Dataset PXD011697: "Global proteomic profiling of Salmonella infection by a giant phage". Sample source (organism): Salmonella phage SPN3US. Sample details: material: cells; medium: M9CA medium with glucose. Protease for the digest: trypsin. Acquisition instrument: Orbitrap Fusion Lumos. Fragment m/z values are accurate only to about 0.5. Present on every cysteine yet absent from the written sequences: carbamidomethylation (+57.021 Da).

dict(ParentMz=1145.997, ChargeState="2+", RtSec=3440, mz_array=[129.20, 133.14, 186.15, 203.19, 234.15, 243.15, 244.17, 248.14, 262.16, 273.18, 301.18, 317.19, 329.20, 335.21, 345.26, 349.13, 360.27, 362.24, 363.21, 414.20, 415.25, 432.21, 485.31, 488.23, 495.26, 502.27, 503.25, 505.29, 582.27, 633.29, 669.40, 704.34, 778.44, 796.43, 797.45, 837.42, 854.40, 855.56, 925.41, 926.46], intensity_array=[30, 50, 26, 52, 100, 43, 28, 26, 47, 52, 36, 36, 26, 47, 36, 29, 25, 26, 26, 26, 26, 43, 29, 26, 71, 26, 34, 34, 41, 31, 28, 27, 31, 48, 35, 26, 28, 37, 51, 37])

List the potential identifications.
- GANFDKYEGQDIVSNASCTTN - near certain, 99%

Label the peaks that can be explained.
129.20 [b2], 133.14 [y1], 234.15 [y2], 243.15 [b3], 335.21 [y3], 362.24 [a4], 488.23 [b5-NH3], 495.26 [y4], 505.29 [b5], 582.27 [y5], 633.29 [b6], 778.44 [b7-H2O], 796.43 [b7], 837.42 [y8-NH3], 854.40 [y8], 855.56 [b16^2+], 925.41 [b8], 926.46 [b8 isotope]